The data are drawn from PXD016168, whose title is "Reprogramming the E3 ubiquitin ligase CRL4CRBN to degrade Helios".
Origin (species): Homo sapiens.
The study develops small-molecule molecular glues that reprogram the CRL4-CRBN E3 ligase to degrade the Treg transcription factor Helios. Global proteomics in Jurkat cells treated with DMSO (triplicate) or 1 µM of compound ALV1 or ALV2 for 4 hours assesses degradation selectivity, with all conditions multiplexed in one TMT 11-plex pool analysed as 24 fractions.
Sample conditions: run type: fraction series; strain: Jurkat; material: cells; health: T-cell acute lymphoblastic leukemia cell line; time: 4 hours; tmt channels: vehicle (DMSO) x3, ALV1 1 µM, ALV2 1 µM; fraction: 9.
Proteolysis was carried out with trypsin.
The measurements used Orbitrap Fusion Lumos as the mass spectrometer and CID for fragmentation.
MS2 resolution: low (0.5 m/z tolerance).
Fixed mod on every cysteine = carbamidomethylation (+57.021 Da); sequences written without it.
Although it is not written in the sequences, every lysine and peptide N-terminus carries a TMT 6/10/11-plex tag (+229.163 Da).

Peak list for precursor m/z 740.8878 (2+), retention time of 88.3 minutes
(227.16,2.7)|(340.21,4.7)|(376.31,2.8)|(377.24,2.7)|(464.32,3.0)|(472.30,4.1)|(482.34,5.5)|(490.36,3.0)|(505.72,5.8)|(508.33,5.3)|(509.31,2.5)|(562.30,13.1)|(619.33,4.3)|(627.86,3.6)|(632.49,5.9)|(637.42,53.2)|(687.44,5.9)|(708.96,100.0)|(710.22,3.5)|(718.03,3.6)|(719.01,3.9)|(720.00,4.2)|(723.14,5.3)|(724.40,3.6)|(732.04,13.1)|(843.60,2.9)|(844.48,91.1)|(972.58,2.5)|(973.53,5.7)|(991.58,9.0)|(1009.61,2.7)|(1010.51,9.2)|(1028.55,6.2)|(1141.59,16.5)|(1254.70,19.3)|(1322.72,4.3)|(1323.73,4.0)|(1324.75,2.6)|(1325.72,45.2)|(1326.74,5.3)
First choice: LECPDPSILAH
Chance of being right: 0.99
Next best: -
Modified residues: only the fixed ones; Molecular formula: C62[13C]4H106N15[15N]O20S; Calculated mass: 1479.7595 Da; Precursor mass error: +1.1 ppm; Bonds covered: 7 of 10; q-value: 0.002; From protein: Protein unc-13 homolog B (UNC13B, O14795); Protein positions: 1126-1136; Taxon: Homo sapiens; Peptide ends: one end was not made by the enzyme
Labelled peaks: y2+ 227.16, y3+ 340.21, b2+ 472.30, y6-H2O+ 619.33, b3+ 632.49, y6+ 637.42, parent-H2O++ 732.04, b5+ 844.48, y9-H2O+ 991.58, y9+ 1009.61, b7-H2O+ 1010.51, b7+ 1028.55, b8+ 1141.59, b9+ 1254.70, b10+ 1325.72, b10+ iso1 1326.74